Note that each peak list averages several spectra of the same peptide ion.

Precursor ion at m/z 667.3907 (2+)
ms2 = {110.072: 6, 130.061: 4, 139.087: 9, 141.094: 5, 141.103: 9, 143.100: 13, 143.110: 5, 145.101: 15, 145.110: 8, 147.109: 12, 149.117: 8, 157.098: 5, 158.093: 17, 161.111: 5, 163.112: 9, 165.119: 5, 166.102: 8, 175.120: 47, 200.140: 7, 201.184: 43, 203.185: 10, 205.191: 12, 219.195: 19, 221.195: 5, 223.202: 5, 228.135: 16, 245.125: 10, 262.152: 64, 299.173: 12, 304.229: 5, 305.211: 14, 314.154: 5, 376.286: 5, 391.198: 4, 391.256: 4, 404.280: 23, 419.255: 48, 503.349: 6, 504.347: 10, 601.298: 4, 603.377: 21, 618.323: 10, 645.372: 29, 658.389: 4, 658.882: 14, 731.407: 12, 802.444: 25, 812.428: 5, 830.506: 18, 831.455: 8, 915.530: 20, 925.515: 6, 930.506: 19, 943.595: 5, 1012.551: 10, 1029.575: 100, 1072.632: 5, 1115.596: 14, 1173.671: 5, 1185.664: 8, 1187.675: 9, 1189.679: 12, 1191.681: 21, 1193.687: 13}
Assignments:
- 158.09: y1-NH3
- 175.12: y1
- 245.13: y2-NH3
- 262.15: y2
- 299.17: internal ALN
- 305.21: cleaved tag
- 391.20: y3
- 419.26: b1
- 504.35: a2
- 601.30: y5-NH3
- 603.38: b3
- 618.32: y5
- 658.39: p-H2O(2+)
- 658.88: p-NH3(2+)
- 731.41: y6
- 802.44: y7
- 830.51: b5
- 915.53: y8
- 943.60: b6
- 1072.63: b7
Peptide candidates:
  [iTRAQ8plex]-NLALNIESR 99%
PTMs: an iTRAQ 8-plex tag on the N-terminus
Elemental formula: C50[13C]7H100N17[15N]O18
Bond coverage: 8 of 8
From protein: 6-phosphogluconate dehydrogenase, decarboxylating (gnd, P00350)
Species: Escherichia coli
Order not shown by the fragments: none

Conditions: The biological material was derived from Escherichia coli. These are HCD spectra.